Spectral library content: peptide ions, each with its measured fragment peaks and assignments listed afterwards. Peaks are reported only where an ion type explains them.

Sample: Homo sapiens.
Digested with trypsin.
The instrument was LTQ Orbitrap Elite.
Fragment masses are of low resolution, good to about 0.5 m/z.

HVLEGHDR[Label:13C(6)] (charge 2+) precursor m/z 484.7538
• 181.15 = 7 <y1>
• 209.02 = 25 <a2>
• 237.02 = 37 <b2>
• 296.29 = 2 <y2>
• 332.33 = 20 <b3-H2O>
• 416.35 = 10 <y7++>
• 476.03 = 97 <parent-H2O++>
• 619.32 = 17 <y5>
• 620.30 = 7 <y5 isotope>
• 732.38 = 100 <y6>
• 733.40 = 40 <y6 isotope>
• 788.43 = 8 <b7>
• 789.43 = 4 <b7 isotope>
• 831.55 = 17 <y7>
• 832.59 = 7 <y7 isotope>
Match confidence: 0.98

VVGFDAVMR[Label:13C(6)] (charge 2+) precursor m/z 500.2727
• 171.05 = 10 <a2>
• 199.08 = 13 <b2>
• 228.03 = 3 <a3>
• 256.13 = 3 <b3>
• 294.07 = 2 <y2-H2O>
• 312.16 = 3 <y2>
• 375.24 = 6 <a4>
• 482.25 = 36 <y4>
• 483.42 = 16 <y4 isotope>
• 490.86 = 100 <parent-H2O++>
• 597.25 = 12 <y5>
• 744.36 = 4 <y6>
• 801.36 = 78 <y7>
• 900.38 = 3 <y8>
Match confidence: 0.99

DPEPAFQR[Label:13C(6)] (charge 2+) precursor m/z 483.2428
• 185.02 = 6 <a2>
• 195.03 = 5 <b2-H2O>
• 212.95 = 11 <b2>
• 309.16 = 10 <y2>
• 314.11 = 3 <a3>
• 324.08 = 8 <b3-H2O>
• 342.11 = 41 <b3>
• 377.25 = 4 <y6++>
• 425.80 = 13 <y7++>
• 456.47 = 10 <y3>
• 474.12 = 60 <parent-H2O++>
• 527.33 = 5 <y4>
• 624.37 = 100 <y5>
• 625.33 = 19 <y5 isotope>
• 735.36 = 5 <y6-H2O>
• 753.40 = 8 <y6>
Match confidence: 0.99

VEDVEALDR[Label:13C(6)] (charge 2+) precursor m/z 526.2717
• 201.05 = 13 <a2>
• 229.03 = 26 <b2>
• 296.10 = 9 <y2>
• 344.12 = 19 <b3>
• 409.22 = 11 <y3>
• 415.17 = 13 <a4>
• 443.17 = 14 <b4>
• 444.10 = 1 <b4 isotope>
• 476.75 = 3 <y8++>
• 480.24 = 26 <y4>
• 481.21 = 3 <y4 isotope>
• 517.00 = 28 <parent-H2O++>
• 544.23 = 3 <a5>
• 572.20 = 10 <b5>
• 573.23 = 2 <b5 isotope>
• 591.42 = 2 <y5-H2O>
• 609.32 = 45 <y5>
• 610.33 = 7 <y5 isotope>
• 643.26 = 7 <b6>
• 644.25 = 1 <b6 isotope>
• 708.38 = 16 <y6>
• 709.38 = 3 <y6 isotope>
• 756.38 = 6 <b7>
• 757.49 = 2 <b7 isotope>
• 823.41 = 100 <y7>
• 824.38 = 26 <y7 isotope>
• 952.44 = 6 <y8>
• 953.62 = 2 <y8 isotope>
Match confidence: 0.99

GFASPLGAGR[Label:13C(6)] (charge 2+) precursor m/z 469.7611
• 177.01 = 11 <a2>
• 205.04 = 13 <b2>
• 238.13 = 4 <y2>
• 276.08 = 11 <b3>
• 332.20 = 7 <y7++>
• 345.21 = 5 <b4-H2O>
• 363.17 = 33 <b4>
• 366.18 = 7 <y4>
• 367.77 = 6 <y8++>
• 441.25 = 5 <y9++>
• 460.64 = 100 <parent-H2O++>
• 573.31 = 6 <b6>
• 576.36 = 67 <y6>
• 577.30 = 5 <y6 isotope>
• 630.47 = 3 <b7>
• 663.41 = 27 <y7>
• 701.45 = 4 <b8>
• 734.44 = 31 <y8>
• 735.44 = 2 <y8 isotope>
Match confidence: 0.99